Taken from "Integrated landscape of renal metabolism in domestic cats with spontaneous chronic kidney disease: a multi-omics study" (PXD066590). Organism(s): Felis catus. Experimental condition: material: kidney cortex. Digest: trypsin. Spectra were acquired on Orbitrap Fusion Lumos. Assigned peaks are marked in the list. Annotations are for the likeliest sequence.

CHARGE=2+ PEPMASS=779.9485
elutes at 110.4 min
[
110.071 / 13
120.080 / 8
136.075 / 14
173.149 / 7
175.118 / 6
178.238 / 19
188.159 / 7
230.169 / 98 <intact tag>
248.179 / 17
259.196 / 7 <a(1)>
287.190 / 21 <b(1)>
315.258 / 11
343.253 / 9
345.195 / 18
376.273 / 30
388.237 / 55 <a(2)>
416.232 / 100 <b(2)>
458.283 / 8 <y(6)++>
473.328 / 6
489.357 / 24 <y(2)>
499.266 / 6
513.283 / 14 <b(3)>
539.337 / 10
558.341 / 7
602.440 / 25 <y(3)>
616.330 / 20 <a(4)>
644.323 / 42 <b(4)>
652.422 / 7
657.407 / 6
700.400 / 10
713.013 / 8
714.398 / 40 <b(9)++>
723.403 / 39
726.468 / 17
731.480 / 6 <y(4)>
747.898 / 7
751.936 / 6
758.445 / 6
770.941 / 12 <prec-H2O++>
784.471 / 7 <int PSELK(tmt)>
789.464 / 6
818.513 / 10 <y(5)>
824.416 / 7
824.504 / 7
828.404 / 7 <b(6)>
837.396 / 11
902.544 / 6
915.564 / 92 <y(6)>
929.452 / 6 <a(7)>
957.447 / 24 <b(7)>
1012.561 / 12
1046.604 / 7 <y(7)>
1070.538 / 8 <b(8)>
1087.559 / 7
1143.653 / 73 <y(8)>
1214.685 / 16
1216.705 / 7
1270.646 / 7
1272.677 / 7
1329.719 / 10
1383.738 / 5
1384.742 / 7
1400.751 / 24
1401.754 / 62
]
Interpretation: (tmt)-GEPMPSELK(tmt)L (99%)
Elemental formula: C64[13C]8H121N13[15N]2O20S | Precursor mass error: -1.1 ppm | Intensity explained: 59% | Bonds covered: 9 of 9 | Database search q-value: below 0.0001 | Taxon: Felis catus | Measured neutral mass: 1557.882 Da | Order not shown by the fragments: none
Likely interfering peptide: (tmt)-ISQVLGNEIK(tmt) [z=2] - y(1) (376.27), b(3) (558.34), b(4) (657.41), y(5) (789.46), y(6) (902.54), y(9) (1216.71)